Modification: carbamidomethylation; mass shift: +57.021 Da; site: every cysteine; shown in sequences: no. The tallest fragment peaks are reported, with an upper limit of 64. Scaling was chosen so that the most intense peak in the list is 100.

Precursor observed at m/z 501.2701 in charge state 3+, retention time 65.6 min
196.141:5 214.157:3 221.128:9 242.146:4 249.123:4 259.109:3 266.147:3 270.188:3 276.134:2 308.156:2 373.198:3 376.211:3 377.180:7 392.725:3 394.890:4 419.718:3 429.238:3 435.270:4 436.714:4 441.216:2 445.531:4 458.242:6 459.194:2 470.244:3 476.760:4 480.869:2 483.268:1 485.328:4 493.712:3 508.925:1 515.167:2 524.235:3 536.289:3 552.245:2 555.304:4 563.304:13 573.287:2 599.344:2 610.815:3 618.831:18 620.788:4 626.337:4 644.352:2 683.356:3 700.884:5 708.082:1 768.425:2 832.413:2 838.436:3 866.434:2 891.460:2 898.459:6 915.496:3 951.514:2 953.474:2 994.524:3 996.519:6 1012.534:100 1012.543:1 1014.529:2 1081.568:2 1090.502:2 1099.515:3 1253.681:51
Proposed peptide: TFQIPMQIRPDR
Conf.: 0.99
Modified residues: none | Chemical formula: C66H108N20O18S | Theoretical neutral mass: 1500.7871 Da | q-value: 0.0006 | Protein: Small ribosomal subunit protein uS7 (rpsG, A5FMY4) | Species: Flavobacterium johnsoniae | Precursor neutral mass: 1500.788 Da | Cleavage: one end was not made by the enzyme
Fragment ions: a2 = 221.13; b2 = 249.12; internal FQ = 276.13; b3 = 377.18; y6(2+) = 392.73; y7(2+) = 458.24; internal QIPM = 470.24; y9(2+) = 563.30; y10-NH3(2+) = 618.83; y11(2+) = 700.88; y7-NH3 = 898.46; y7 = 915.50; y8-H2O = 994.52; y8 = 1012.53; y10 = 1253.68

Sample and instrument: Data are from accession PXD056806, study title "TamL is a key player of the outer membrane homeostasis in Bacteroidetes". Sample source (organism): Flavobacterium johnsoniae. Conditions of this sample: medium: CYE medium. Protease for the digest: trypsin. MS instrument: timsTOF Pro.